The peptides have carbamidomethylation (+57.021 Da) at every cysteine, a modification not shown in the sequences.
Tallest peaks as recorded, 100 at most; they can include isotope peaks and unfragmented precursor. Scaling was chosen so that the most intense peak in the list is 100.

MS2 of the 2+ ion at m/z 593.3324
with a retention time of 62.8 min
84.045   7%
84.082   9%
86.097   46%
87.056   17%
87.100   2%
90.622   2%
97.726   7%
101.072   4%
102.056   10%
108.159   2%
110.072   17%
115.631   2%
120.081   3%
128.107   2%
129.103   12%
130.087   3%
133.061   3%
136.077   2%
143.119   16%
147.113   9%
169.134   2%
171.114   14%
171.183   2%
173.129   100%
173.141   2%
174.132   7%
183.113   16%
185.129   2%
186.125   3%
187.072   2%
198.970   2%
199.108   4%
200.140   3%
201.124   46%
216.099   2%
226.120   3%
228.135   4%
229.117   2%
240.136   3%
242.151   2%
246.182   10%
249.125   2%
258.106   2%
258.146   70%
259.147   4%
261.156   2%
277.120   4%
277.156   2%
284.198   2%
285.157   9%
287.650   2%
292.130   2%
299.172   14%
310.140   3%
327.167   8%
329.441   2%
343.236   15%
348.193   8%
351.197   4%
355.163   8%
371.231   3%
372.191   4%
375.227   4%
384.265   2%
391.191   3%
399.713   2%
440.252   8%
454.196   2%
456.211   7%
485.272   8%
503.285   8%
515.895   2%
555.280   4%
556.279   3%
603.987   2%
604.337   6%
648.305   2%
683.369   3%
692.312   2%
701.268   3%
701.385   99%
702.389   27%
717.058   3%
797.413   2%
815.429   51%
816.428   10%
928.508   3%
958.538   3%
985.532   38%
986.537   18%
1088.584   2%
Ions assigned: 84.05 = Imm-E-H2O; 84.08 = Imm-K-NH3; 86.10 = Imm-L/I; 87.06 = Imm-N; 87.10 = Imm-L/I iso1; 102.06 = Imm-E; 129.10 = y_1-H2O; 130.09 = y_1-NH3; 143.12 = int. LG-CO; 147.11 = y_1; 171.11 = int. LG; 173.13 = a_2; 174.13 = a_2 iso1; 183.11 = b_2-H2O; 199.11 = int. PT; 200.14 = int. LN-CO; 201.12 = b_2; 228.14 = int. LN; 229.12 = int. EV; 240.14 = b_3-H2O; 246.18 = y_2; 258.15 = b_3; 259.15 = b_3 iso1; 284.20 = int. LGL; 285.16 = int. GLN; 327.17 = int. PTGA; 343.24 = a_4; 351.20 = y_7 2+; 371.23 = b_4; 375.23 = y_3; 456.21 = int. PTGAE; 485.27 = b_5; 503.29 = y_5; 555.28 = int. PTGAEV; 604.34 = y_6; 683.37 = b_7; 701.39 = y_7; 702.39 = y_7 iso1; 797.41 = y_8-H2O; 815.43 = y_8; 816.43 = y_8 iso1; 928.51 = y_9; 985.53 = y_10; 986.54 = y_10 iso1
Match: SLGLNPTGAEVK (0.99)
Modified residues: none
Calculated mass: 1184.6401 Da
Precursor error: +8.5 ppm
Intensity explained: 82%
Bond coverage: 9 of 11
Organism: Nematostella vectensis

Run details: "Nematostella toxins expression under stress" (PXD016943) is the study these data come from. Sample organism: Nematostella vectensis. Three female polyps per tube frozen in liquid nitrogen, lysed in 8 M urea/400 mM ammonium bicarbonate, centrifuged, BCA assay; 10 µg protein analysed by LC-MS/MS on Q Exactive Plus, label-free quantification, technical triplicates. The peptides come from proteins digested with trypsin. These are HCD spectra.